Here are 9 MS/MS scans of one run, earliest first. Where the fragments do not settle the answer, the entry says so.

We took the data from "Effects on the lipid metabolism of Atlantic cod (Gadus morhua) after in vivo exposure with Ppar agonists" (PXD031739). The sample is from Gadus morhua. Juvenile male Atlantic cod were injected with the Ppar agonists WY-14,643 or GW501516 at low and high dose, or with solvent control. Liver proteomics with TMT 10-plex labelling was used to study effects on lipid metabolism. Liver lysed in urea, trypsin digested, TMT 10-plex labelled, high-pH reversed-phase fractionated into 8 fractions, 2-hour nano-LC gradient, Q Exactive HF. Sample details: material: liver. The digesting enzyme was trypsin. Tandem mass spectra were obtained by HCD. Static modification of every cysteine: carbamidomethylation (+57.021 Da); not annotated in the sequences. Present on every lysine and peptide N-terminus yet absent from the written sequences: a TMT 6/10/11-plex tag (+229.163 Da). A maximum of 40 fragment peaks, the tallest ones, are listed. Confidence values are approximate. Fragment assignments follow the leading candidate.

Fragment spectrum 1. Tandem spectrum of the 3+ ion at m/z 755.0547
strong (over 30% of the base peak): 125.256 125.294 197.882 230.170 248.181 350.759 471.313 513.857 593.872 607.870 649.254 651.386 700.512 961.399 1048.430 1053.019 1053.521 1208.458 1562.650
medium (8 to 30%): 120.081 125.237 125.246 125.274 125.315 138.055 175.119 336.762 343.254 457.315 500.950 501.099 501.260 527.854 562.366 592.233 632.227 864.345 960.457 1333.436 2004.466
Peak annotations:
* 175.12 = y1 +R
* 592.23 = y4 +PCC
* 649.25 = y5 +G
* 864.35 = y7 +SQ
* 961.40 = y8 +P
* 1048.43 = y9 +S
* 1208.46 = y10 +C
* 1562.65 = y14
* 960.46 = y15^2 +K
* 343.25 = b1 +L
* 700.51 = b2 +K
* 350.76 = b2^2
* 471.31 = b5^2 +PGS
* 527.85 = b6^2 +I
* 607.87 = b7^2 +C
* 651.39 = b8^2 +S
* 632.23 = y5-NH3
* 230.17 = tag ion
Leading candidate: LKPGSICSPSQGPCCR as its M+1 isotope
Chance of being right: 0.99
Not ruled out: none
Share of listed intensity explained: 48% | Residues the ladder does not order: P3-S5, S10-Q11, P13-C15

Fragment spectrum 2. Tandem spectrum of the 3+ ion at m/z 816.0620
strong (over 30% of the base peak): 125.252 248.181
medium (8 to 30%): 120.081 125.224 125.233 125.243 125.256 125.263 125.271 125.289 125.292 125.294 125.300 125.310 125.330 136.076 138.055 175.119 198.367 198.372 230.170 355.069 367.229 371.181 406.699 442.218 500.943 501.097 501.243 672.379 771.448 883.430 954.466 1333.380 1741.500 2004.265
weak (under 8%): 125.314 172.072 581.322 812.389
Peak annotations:
* 175.12 = y1 +R
* 672.38 = y7
* 771.45 = y8 +V
* 367.23 = b1 +H
* 581.32 = b3 +VD
* 371.18 = b4^2 +C
* 812.39 = b5 +A
* 406.70 = b5^2
* 883.43 = b6 +A
* 442.22 = b6^2
* 954.47 = b7 +A
* 136.08 = imm(Y)
* 230.17 = tag ion
Leading candidate: HVDCAAAYGNEQEVGGALAQR as its M+1 isotope
Chance of being right: 0.70
Not ruled out: HVDCAAAYGN[Deamidated]EQEVGGALAQR (0.15); HVDCAAAYGNEQ[Deamidated]EVGGALAQR (0.05)
A deamidated peptide is hard to tell from a heavier isotope of the unmodified one.
Organism: Gadus morhua

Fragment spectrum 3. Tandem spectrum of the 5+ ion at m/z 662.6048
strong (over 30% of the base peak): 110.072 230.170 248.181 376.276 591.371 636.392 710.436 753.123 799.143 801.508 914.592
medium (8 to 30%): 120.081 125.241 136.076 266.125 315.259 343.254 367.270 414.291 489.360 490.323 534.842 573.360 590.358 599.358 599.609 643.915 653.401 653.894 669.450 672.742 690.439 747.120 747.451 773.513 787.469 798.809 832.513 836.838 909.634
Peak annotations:
* 376.28 = y1 +K
* 636.39 = y3 +PY
* 832.51 = y5 +PV
* 643.92 = y7^2 +PK
* 672.74 = y11^3
* 710.44 = y12^3 +I
* 753.12 = y13^3 +Q
* 798.81 = y14^3 +H
* 343.25 = b1 +I
* 490.32 = b2 +F
* 591.37 = b3 +T
* 801.51 = b5 +PI
* 914.59 = b6 +L
* 590.36 = b8^2 +HQ
* 573.36 = b3-H2O
* 315.26 = a1
* 773.51 = a5
* 266.13 = int. HQ
* 909.63 = int. KPKP
* 110.07 = imm(H)
* 120.08 = imm(F)
* 136.08 = imm(Y)
* 230.17 = tag ion
* 799.14 = y14^3+i
Leading candidate: IFTPILHQIENEKPKPVPYK as its M+1 isotope
Chance of being right: 0.95
Not ruled out: none
Share of listed intensity explained: 75% | Organism: Gadus morhua | Residues the ladder does not order: P4-I5, E10-K13, P14-K15, P16-V17, P18-Y19

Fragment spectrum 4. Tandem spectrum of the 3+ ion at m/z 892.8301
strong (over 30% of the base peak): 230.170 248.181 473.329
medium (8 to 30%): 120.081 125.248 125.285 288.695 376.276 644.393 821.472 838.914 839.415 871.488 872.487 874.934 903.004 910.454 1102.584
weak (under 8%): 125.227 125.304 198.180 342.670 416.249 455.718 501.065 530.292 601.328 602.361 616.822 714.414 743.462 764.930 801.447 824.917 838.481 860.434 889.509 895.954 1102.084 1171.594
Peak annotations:
* 376.28 = y1 +K
* 473.33 = y2 +P
* 871.49 = y5 +PWD
* 416.25 = b1 +W
* 530.29 = b2 +N
* 601.33 = b3 +A
* 714.41 = b4 +L
* 801.45 = b5 +S
* 872.49 = b6 +A
* 1171.59 = b9 +PSD
* 764.93 = b10^2 +K
* 821.47 = b11^2 +L
* 903.00 = b12^2 +Y
* 1102.08 = b15^2 +PWD
* 230.17 = tag ion
* 1102.58 = b15^2+i
Leading candidate: WNALSAPSDKLYPWDPK as its M+1 isotope
Chance of being right: 0.99
Not ruled out: none
Share of listed intensity explained: 56% | Organism: Gadus morhua | Residues the ladder does not order: P7-D9, P13-D15

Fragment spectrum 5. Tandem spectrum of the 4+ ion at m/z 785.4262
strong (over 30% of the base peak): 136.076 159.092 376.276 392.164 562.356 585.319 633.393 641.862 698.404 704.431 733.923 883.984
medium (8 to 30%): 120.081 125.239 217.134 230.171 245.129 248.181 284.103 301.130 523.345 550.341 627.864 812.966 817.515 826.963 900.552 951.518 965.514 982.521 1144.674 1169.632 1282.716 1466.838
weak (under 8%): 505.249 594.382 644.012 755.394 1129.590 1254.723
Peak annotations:
* 376.28 = y1 +K
* 562.36 = y2 +W
* 633.39 = y3 +A
* 704.43 = y4 +A
* 817.52 = y5 +I
* 1169.63 = b9
* 585.32 = b9^2
* 1282.72 = b10 +I
* 641.86 = b10^2
* 698.40 = b11^2 +L
* 1466.84 = b12 +A
* 733.92 = b12^2
* 826.96 = b13^2 +W
* 883.98 = b14^2 +N
* 965.51 = b15^2 +Y
* 900.55 = y6-CH4SO
* 1144.67 = y8-CH4SO
* 1254.72 = a10
* 217.13 = int. PF-CO
* 245.13 = int. PF
* 301.13 = int. WN
* 392.16 = int. PFM[Oxidation]
* 505.25 = int. PFM[Oxidation]I
* 120.08 = imm(F)
* 136.08 = imm(Y)
* 159.09 = imm(W)
* 230.17 = tag ion
Leading candidate: REPLGVCAGILAWNYPFM[Oxidation]IAAWK as its M+1 isotope
Chance of being right: 0.98
Not ruled out: none
Share of listed intensity explained: 89% | Organism: Gadus morhua | Residues the ladder does not order: R1-G9, P16-M18

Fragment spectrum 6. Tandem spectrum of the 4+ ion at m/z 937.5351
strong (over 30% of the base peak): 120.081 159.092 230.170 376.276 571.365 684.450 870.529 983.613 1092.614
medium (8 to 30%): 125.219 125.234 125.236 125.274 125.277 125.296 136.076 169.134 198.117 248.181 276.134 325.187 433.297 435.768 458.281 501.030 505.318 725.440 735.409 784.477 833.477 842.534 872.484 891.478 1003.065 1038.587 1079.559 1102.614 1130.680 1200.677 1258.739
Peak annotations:
* 376.28 = y1 +K
* 505.32 = y2 +E
* 735.41 = y4 +TE
* 1092.61 = y7 +PFL
* 725.44 = y8^2 +K
* 833.48 = y10^2 +SE
* 1003.07 = y13^2 +EPL
* 1038.59 = y14^2 +A
* 1102.61 = y15^2 +Q
* 1200.68 = y17^2 +PV
* 872.48 = y19^3 +QS
* 458.28 = b2 +EV
* 571.37 = b3 +L
* 684.45 = b4 +L
* 870.53 = b5 +W
* 983.61 = b6 +L
* 1130.68 = b7 +F
* 1258.74 = b8 +Q
* 842.53 = a5
* 276.13 = int. FQ
* 325.19 = int. PVQ
* 784.48 = int. PLSEK
* 120.08 = imm(F)
* 159.09 = imm(W)
* 230.17 = tag ion
Leading candidate: EVLLWLFQSPVQAEPLSEKPFLTEEK as its M+2 isotope
Chance of being right: 0.99
Not ruled out: none
Share of listed intensity explained: 75% | Organism: Gadus morhua | Residues the ladder does not order: E1-V2, P10-V11, E14-L16, S17-E18, P20-L22, T23-E24

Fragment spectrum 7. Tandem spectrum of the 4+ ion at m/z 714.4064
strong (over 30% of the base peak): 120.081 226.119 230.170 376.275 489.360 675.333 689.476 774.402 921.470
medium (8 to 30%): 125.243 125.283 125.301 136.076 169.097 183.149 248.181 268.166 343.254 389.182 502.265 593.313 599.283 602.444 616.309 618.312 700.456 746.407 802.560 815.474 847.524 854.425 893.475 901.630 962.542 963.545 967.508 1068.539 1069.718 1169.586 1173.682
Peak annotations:
* 376.28 = y1 +K
* 489.36 = y2 +L
* 602.44 = y3 +L
* 689.48 = y4 +S
* 802.56 = y5 +I
* 901.63 = y6 +V
* 1069.72 = y8 +PA
* 343.25 = b1 +I
* 618.31 = b3 +CD
* 675.33 = b4 +G
* 774.40 = b5 +V
* 921.47 = b6 +F
* 1068.54 = b7 +F
* 1169.59 = b8 +T
* 746.41 = a5
* 893.48 = a6
* 169.10 = int. PA
* 226.12 = int. PQ
* 268.17 = int. PAV
* 389.18 = int. PQY
* 502.27 = int. PQYL
* 616.31 = int. PQYLN
* 120.08 = imm(F)
* 136.08 = imm(Y)
* 230.17 = tag ion
Leading candidate: ICDGVFFTPQYLNPAVISLLK as its M+1 isotope
Chance of being right: 0.98
Not ruled out: none
Share of listed intensity explained: 80% | Organism: Gadus morhua | Residues the ladder does not order: C2-D3, P9-N13, P14-A15

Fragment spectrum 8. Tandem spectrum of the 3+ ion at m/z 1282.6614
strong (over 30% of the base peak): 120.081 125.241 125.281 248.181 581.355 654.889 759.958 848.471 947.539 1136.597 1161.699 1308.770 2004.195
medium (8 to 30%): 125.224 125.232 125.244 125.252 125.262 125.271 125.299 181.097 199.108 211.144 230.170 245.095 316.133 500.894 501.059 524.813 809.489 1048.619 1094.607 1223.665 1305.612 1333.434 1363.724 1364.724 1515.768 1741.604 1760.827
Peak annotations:
* 1136.60 = y10
* 1363.72 = y13 +GAV
* 848.47 = b5
* 947.54 = b6 +V
* 1094.61 = b7 +F
* 120.08 = imm(F)
* 230.17 = tag ion
* 1364.72 = y13+i
Leading candidate: LYNLDVFQYELFNPM[Oxidation]ALYGAVPVMLAHNAQR as its M+3 isotope
Chance of being right: 0.35
Not ruled out: LYNLDVFQ[Deamidated]YELFNPM[Oxidation]ALYGAVPVMLAHNAQR as its M+2 isotope (0.20); something unlisted (0.45)
A deamidated peptide is hard to tell from a heavier isotope of the unmodified one.

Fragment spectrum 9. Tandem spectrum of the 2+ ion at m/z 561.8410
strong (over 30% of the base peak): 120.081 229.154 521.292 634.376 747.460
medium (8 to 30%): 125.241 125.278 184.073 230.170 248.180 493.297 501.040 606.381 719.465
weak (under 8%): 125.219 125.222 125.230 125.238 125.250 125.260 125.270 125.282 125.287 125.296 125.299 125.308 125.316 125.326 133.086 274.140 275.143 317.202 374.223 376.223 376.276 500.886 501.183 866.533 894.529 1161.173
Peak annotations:
* 229.15 = y2 +PL
* 376.22 = y3 +F
* 317.20 = b1 +S
* 374.22 = b2 +G
* 521.29 = b3 +F
* 634.38 = b4 +L
* 747.46 = b5 +L
* 894.53 = b6 +F
* 493.30 = a3
* 606.38 = a4
* 719.47 = a5
* 866.53 = a6
* 120.08 = imm(F)
* 230.17 = tag ion
Leading candidate: SGFLLFPL
Chance of being right: 0.99
Not ruled out: none
Share of listed intensity explained: 72% | Residues the ladder does not order: P7-L8